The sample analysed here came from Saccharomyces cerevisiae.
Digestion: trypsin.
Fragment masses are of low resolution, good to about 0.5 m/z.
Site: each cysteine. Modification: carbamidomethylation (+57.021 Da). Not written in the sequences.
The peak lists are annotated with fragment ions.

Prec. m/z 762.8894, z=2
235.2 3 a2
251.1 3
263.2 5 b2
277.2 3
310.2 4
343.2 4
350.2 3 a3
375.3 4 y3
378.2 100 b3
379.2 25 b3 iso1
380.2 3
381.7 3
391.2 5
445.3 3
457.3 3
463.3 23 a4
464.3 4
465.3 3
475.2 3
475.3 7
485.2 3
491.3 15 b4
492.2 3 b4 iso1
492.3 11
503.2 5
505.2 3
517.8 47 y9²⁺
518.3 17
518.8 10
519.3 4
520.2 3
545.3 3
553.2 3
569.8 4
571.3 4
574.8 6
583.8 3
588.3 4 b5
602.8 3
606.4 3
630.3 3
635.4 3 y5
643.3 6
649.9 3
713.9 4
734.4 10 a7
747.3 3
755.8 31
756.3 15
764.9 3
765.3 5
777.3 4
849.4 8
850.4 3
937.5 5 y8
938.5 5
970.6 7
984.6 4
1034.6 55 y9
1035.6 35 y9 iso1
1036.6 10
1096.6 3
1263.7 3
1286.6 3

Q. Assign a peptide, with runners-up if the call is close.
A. VYDIPSSQM[+15.9949]LTVR (99%)

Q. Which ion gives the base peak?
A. That's b3 at m/z 378.2, in other words the first 3 residues (VYD), charge 1+.

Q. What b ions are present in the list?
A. b2, b3, b4 and b5.